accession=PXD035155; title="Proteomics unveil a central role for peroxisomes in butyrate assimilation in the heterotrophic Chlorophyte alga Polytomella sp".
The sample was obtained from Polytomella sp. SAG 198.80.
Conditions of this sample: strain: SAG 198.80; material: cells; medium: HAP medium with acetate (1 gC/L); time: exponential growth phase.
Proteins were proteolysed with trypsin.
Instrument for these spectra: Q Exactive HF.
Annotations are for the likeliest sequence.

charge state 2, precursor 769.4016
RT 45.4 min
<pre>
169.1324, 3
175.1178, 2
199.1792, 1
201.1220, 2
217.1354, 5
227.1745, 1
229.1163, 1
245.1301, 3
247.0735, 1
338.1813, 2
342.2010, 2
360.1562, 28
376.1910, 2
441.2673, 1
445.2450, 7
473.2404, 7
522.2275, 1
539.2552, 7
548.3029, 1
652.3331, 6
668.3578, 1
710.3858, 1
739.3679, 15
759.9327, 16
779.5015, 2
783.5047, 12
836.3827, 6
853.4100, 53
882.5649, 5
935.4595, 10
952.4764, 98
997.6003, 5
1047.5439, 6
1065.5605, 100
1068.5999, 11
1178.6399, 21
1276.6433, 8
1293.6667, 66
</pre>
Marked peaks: 175.1178 = y1 +R, 376.1910 = y3 +SN, 539.2552 = y4 +Y, 652.3331 = y5 +L, 739.3679 = y6 +S, 853.4100 = y7 +N, 952.4764 = y8 +V, 1065.5605 = y9 +I, 1178.6399 = y10 +I, 1293.6667 = y11 +D, 245.1301 = b2 +LM, 360.1562 = b3 +D, 473.2404 = b4 +I, 522.2275 = y4-NH3, 836.3827 = y7-NH3, 935.4595 = y8-NH3, 1047.5439 = y9-H2O, 1276.6433 = y11-NH3, 217.1354 = a2, 445.2450 = a4, 199.1792 = int(II-CO), 201.1220 = int(SL), 227.1745 = int(II), 229.1163 = int(DI), 247.0735 = int(MD), 342.2010 = int(DII), 441.2673 = int(DIIV)
Sequence: LMDIIVNSLYSNR - 0.99
Elemental formula: C67H112N18O21S | Precursor mass error: -5.4 ppm | Explained intensity: 89%